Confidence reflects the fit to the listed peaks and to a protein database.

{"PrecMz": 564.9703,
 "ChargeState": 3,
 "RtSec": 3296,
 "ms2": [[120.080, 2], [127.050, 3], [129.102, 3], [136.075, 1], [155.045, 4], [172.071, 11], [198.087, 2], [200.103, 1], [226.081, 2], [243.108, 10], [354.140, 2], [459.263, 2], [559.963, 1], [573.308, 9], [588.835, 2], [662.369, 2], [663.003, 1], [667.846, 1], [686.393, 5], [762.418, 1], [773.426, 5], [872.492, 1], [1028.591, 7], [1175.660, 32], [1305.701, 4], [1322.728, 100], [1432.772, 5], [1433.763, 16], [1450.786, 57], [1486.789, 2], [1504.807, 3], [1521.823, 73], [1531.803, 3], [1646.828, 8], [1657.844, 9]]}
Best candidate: GNAQFFRVSLNNLRG (0.99)
Modifications: none
Calculated monoisotopic mass: 1691.8856 Da
Mass error: +2.1 ppm
Share of listed intensity explained: 90%
Bonds covered: 10 of 14
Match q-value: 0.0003
Measured neutral mass: 1691.889 Da
Assignments: imm F (120.08), b2-NH3 (155.05), b2 (172.07), int AQ (200.10), b3-NH3 (226.08), b3 (243.11), b4-NH3 (354.14), y4 (459.26), y5 (573.31), y6 (686.39), y7 (773.43), y8 (872.49), y9 (1028.59), y10 (1175.66), y11-NH3 (1305.70), y11 (1322.73), y12-H2O (1432.77), y12-NH3 (1433.76), y12 (1450.79), y13-NH3 (1504.81), y13 (1521.82)

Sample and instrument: Taxonomy: Bos taurus. Note that the peptides were measured with no protease digestion.